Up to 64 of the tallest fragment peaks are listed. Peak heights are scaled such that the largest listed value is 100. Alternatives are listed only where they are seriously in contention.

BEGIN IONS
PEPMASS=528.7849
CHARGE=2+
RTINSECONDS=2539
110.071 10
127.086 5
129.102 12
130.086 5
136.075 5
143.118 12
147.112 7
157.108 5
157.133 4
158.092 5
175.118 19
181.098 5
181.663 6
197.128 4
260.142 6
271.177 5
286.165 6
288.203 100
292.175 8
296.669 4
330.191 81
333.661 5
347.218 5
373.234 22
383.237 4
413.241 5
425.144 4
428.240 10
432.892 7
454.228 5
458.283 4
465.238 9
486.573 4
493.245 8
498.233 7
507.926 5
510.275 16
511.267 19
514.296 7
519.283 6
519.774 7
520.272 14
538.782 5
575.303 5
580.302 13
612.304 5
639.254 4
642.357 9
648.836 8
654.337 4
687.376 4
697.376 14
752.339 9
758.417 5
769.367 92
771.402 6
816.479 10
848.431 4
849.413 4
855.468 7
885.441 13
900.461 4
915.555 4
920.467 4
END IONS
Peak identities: y1 175.118, y2 288.203, y8 900.461, b6 654.337, b7 769.367, y1-H2O 157.108, y1-NH3 158.092, y2-NH3 271.177, b7-NH3 752.339, p-H2O^2+ 519.774, p-NH3^2+ 520.272
Ranked matches:
  RMTAPPDLR - 98%
Modified residues: none | Matched intensity: 37% | From protein: ATP-dependent Clp protease ATP-binding subunit ClpC1 (clpC1, P9WPC9) | Protein positions: 414-422 | Taxon: Mycobacterium tuberculosis | Observed mass: 1055.555 Da | Stretches of unproven order: M2-P6

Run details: Taxonomy: Mycobacterium tuberculosis H37Rv. The study uses induction of the ribosome-stalling toxin VapC4 in Mycobacterium tuberculosis to find newly synthesized proteins and help annotate open reading frames. A vapC4 expression plasmid was induced (or not) with anhydrotetracycline in a parental strain and a vapBC4 deletion strain, and nascent proteins were labelled and enriched. The peptides come from proteins digested with trypsin. Instrument | Orbitrap Eclipse.